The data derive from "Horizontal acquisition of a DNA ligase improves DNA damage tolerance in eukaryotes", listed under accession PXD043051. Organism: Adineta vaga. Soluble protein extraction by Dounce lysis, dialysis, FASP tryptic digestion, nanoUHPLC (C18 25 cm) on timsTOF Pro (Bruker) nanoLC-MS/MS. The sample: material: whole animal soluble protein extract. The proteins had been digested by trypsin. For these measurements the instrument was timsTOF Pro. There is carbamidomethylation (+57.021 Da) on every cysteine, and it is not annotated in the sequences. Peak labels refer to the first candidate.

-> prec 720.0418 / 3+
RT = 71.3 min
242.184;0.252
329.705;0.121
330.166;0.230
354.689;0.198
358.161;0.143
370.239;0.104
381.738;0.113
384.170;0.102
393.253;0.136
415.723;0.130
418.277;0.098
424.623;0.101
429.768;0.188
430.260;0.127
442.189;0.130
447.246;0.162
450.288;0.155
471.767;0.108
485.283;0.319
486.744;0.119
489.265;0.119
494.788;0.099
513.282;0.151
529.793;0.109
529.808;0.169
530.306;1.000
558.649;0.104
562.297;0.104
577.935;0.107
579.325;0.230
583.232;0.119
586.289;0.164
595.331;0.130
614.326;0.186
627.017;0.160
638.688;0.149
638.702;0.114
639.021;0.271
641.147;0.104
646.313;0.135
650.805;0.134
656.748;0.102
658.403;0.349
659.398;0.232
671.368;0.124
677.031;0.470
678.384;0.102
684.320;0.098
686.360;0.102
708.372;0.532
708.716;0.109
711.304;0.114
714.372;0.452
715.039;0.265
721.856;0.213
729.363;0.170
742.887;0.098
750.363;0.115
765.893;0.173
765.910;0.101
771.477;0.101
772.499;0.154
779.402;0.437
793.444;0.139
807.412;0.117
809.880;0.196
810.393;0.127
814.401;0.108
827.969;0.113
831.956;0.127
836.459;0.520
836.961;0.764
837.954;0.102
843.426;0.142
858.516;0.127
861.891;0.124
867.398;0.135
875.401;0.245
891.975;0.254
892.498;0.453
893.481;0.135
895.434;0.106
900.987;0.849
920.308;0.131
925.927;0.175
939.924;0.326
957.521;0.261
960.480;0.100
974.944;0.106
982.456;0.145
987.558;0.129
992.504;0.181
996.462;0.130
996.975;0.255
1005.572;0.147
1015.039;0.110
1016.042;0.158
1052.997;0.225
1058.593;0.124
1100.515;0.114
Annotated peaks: 530.306 -> y4; 658.403 -> y5 +K; 329.705 -> y5++; 771.477 -> y6 +L; 858.516 -> y7 +S; 429.768 -> y7++; 987.558 -> y8 +E; 1058.593 -> y9 +A; 529.808 -> y9++; 836.459 -> y14++; 900.987 -> y15++ +E; 957.521 -> y16++ +I; 638.688 -> y16+++; 1015.039 -> y17++ +D; 677.031 -> y17+++; 358.161 -> b3 +(+42.01)-SDI; 843.426 -> b7; 1100.515 -> b9 +QE; 586.289 -> b10++ +A; 650.805 -> b11++ +E; 992.504 -> b17++; 513.282 -> y4-NH3; 485.283 -> y8-H2O++; 891.975 -> y15-H2O++; 330.166 -> a3; 714.372 -> precursor-NH3+++; 639.021 -> y16+++ M+1; 836.961 -> y14++ M+1
First choice: (+42.01)-SDIESLRQEAESLKNQIR, 99%
Mods: acetylation on the N-terminus; Error: +0.5 ppm; Intensity explained: 42%; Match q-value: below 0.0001; Residues whose order the peaks leave open: S5-R7, Q8-E9, N15-I17